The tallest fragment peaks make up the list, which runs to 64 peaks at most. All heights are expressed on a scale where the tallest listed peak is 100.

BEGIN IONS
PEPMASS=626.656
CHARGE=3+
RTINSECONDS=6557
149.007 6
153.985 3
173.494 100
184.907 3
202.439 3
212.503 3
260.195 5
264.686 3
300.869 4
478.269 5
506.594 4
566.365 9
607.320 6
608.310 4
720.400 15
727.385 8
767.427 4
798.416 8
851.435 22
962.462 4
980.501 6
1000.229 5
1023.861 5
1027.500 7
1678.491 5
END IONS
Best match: AGKPVIC(+58.01)ATQMLESMIK, near certain
PTMs: carboxymethylation on C7 | Calculated mass: 1876.9461 Da | Intensity explained: 33% | Cleavages seen: 8 of 16 | Observed mass: 1876.946 Da | Residues the ladder does not order: A1-I6, T9-Q10, S14-M15, I16-K17
Ions assigned: 260.195 y2, 478.269 y4, 566.365 b6, 607.320 y5, 720.400 y6, 727.385 b7, 798.416 b8, 851.435 y7, 962.462 y8-NH3

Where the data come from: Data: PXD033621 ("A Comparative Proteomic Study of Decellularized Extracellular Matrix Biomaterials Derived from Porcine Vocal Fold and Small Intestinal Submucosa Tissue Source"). Organism(s): Sus scrofa. Proteins were cut into peptides with trypsin. Source instrument: Orbitrap Fusion.